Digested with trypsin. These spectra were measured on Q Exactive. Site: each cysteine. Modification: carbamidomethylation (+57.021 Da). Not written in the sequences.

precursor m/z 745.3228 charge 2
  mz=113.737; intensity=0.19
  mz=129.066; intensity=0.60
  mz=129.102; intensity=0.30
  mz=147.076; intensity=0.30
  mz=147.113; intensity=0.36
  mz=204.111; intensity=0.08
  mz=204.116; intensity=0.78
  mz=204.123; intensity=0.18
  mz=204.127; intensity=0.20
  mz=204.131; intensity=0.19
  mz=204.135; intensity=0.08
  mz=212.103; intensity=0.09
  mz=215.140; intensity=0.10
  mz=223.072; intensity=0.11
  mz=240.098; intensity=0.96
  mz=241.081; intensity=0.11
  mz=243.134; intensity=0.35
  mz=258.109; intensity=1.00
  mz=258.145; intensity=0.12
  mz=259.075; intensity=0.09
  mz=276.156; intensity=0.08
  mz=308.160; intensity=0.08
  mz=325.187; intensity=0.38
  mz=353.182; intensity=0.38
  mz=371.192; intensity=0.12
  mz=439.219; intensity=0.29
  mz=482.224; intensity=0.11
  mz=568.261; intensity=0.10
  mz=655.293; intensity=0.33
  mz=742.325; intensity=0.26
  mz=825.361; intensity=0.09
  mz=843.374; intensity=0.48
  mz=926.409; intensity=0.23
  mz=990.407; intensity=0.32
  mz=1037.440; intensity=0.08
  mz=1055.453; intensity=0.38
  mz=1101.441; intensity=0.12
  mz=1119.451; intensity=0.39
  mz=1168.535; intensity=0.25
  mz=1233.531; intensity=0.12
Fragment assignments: 147.11 is y1 +K, 276.16 is y2 +E, 439.22 is y3 +Y, 568.26 is y4 +E, 655.29 is y5 +S, 742.33 is y6 +S, 843.37 is y7 +T, 990.41 is y8 +M(ox), 1119.45 is y9 +E, 258.11 is b2 +EQ, 371.19 is b3 +I, 129.10 is y1-H2O, 258.15 is y2-H2O, 825.36 is y7-H2O, 926.41 is y8-CH4SO, 1055.45 is y9-CH4SO, 1101.44 is y9-H2O, 1168.54 is y10-CH4SO, 240.10 is b2-H2O, 241.08 is b2-NH3, 353.18 is b3-H2O, 482.22 is b4-H2O, 215.14 is int. IE-CO, 243.13 is int. IE
Suggested sequence: EQIEM(ox)TSSEYEK
Confidence: 0.99
Modifications: oxidation on M5
Cleavages seen: 10 of 11
Precursor neutral mass: 1488.631 Da
Order not shown by the fragments: E1-Q2